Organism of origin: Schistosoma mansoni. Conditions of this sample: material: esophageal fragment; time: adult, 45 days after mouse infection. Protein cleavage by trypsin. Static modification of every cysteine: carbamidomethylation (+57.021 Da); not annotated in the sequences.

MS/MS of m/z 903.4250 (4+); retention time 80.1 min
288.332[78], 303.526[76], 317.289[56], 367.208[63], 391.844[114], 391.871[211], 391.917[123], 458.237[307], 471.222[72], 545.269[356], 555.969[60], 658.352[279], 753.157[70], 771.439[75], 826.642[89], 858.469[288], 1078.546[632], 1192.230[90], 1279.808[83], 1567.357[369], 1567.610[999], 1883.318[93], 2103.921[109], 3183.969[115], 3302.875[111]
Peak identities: y10 at 1078.546, y5 at 545.269, y4 at 458.237, y8 at 858.469, y6 at 658.352, y7 at 771.439, b4 at 471.222
Putative IDs:
1. NLNELGM(ox)ELLHEAAFGTSDSGCGLGYSLISPADR: 60%
Neutral mass: 3609.671 Da